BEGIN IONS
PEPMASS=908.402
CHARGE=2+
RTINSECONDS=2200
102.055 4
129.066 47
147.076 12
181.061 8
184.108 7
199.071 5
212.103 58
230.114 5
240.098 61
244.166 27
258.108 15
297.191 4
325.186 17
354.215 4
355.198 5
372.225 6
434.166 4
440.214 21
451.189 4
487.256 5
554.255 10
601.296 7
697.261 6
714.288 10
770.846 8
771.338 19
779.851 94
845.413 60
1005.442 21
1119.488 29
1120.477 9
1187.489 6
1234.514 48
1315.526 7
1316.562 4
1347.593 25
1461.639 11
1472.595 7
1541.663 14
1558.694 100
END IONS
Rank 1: [+42.0106]-SQPNLDNC[+57.0215]PFNDQPK
Confidence: high, 99%
Next best: -
Formula: C76H114N22O28S | Monoisotopic mass: 1814.7894 Da | Share of listed intensity explained: 86% | Bond coverage: 11 of 14 | Protein: Cystatin-D (CST5, P28325) | Protein positions: 98-112 | Stretches of unproven order: S1-Q2, P9-F10, P14-K15
Fragment matches: y2 at 244.166, y3 at 372.225, y4 at 487.256, y5 at 601.296, y7 at 845.413, y8 at 1005.442, y9 at 1119.488, y10 at 1234.514, y11 at 1347.593, y12 at 1461.639, y13 at 1558.694, y13²⁺ at 779.851, b2 at 258.108, y3-H2O at 354.215, y3-NH3 at 355.198, y13-NH3 at 1541.663, y13-H2O²⁺ at 770.846, y13-NH3²⁺ at 771.338, b2-H2O at 240.098, b4-H2O at 451.189, a1 at 102.055, a2 at 230.114, int. PN-CO at 184.108, int. PN at 212.103, int. PNL at 325.186, int. PNLD at 440.214, int. PNLDN at 554.255, int. PNLDNC[+57.0215] at 714.288

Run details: The sample material stems from Homo sapiens. The enzyme used for digestion was trypsin. The fragments were produced by HCD.